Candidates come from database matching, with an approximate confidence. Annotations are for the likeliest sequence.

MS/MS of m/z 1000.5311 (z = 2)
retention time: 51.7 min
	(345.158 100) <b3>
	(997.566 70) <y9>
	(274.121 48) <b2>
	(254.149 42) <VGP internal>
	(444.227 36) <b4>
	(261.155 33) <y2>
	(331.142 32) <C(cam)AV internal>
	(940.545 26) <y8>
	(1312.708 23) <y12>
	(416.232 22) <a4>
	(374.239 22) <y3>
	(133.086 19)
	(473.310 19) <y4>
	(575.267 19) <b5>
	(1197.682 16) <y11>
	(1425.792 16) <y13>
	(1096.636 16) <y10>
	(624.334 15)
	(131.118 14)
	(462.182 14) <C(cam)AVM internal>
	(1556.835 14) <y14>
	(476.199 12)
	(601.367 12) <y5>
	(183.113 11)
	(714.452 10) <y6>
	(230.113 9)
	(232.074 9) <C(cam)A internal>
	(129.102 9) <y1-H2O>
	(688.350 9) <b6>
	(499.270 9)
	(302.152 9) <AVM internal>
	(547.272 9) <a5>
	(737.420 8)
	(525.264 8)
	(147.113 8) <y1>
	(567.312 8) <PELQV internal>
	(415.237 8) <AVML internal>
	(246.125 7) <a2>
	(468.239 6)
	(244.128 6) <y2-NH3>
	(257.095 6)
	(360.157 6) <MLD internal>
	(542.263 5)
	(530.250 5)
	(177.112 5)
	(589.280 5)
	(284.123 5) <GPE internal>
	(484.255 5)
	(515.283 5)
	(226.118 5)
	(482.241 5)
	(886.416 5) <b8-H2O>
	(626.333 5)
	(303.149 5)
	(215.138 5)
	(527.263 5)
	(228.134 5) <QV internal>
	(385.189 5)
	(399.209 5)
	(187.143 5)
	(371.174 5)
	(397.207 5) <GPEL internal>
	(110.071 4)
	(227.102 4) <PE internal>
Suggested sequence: LC(cam)AVMLDTVGPELQVINK (secure)
Modifications: carbamidomethylation on C2; Monoisotopic mass: 1999.0482 Da; Mass error: -0.3 ppm; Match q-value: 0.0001; Precursor neutral mass: 1999.048 Da

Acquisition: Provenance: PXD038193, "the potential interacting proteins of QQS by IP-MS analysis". The biological source of the sample is Arabidopsis thaliana. Protein digestion was performed with trypsin. Run on LTQ, fragmented with HCD.